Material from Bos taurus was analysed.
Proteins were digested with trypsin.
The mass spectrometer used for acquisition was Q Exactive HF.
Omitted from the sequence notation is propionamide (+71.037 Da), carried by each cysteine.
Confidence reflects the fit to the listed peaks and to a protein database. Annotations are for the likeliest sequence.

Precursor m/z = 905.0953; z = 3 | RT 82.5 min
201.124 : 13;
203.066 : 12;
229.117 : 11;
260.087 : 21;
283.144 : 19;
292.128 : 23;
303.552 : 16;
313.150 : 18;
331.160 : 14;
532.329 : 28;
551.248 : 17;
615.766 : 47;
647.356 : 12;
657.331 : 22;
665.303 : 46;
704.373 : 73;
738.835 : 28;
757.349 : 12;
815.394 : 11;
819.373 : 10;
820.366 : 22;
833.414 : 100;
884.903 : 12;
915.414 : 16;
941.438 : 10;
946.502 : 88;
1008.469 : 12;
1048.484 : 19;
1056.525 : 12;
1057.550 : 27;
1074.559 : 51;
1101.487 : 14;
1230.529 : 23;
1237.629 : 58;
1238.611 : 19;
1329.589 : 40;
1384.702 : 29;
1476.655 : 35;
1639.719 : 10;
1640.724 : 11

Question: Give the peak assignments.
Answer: 532.329 [y4]; 647.356 [y5]; 704.373 [y6]; 833.414 [y7]; 946.502 [y8]; 1074.559 [y9]; 1237.629 [y10]; 1384.702 [y11]; 657.331 [b5]; 915.414 [b7]; 1101.487 [b9]; 551.248 [b9 2+]; 1230.529 [b10]; 615.766 [b10 2+]; 1329.589 [b11]; 665.303 [b11 2+]; 1476.655 [b12]; 738.835 [b12 2+]; 1639.719 [b13]; 820.366 [b13 2+]; 815.394 [y7-H2O]; 1057.550 [y9-NH3]; 201.124 [internal EV-CO]; 229.117 [internal EV]; 292.128 [internal YQ]; 1640.724 [b13 13C]

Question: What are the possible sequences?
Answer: KDYHIEEGEEVFYQLEGDMLLR [very high, 99%]